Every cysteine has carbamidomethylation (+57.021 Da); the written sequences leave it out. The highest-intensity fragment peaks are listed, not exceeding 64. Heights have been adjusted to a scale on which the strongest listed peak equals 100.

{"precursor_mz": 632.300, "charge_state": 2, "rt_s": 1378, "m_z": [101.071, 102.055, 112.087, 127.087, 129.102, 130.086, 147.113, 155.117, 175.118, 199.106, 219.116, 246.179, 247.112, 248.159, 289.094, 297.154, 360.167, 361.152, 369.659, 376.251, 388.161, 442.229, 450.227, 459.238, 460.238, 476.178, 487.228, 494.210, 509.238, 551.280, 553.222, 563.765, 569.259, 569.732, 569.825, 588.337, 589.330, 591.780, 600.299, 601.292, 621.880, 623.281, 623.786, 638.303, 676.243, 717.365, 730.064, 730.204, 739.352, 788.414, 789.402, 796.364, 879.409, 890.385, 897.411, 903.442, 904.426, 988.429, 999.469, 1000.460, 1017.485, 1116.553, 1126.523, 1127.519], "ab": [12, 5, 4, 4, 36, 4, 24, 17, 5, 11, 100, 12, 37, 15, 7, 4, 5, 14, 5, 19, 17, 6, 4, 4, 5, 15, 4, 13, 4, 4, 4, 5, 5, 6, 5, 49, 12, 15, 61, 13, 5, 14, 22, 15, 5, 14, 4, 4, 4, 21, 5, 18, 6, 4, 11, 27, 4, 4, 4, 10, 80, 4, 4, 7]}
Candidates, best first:
#1 M[Oxidation]VNDAEPDTKK (prob. 99%)
Modified residues: oxidation on M1
Matched intensity: 65%
Protein: ATP-dependent RNA helicase DDX18 (DDX18, Q9NVP1)
Protein positions: 117-127
Organism: Homo sapiens
Residues whose order the peaks leave open: P7-D8, T9-K10
Peak labels: a_2 = 219.12 | y_9 = 1017.49 | precursor-CH4SO²⁺ = 600.30 | y_5 = 588.34 | b_2 = 247.11 | y_1-H2O = 129.10 | y_8 = 903.44 | y_1 = 147.11 | precursor-NH3²⁺ = 623.79 | y_7 = 788.41 | y_3 = 376.25 | b_4 = 476.18 | y_6 = 717.37 | b_3 = 361.15 | precursor-H2O²⁺ = 623.28 | y_9-NH3 = 1000.46 | internal PDTK = 442.23 | Imm-E = 102.06 | y_1-NH3 = 130.09 | y_9²⁺ = 509.24 | y_10 = 1116.55 | y_9-H2O = 999.47 | b_3-CH4SO = 297.15

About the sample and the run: Derived from Homo sapiens. The sample: material: glioblastoma cell line cells. The technique used to fragment the peptides was HCD.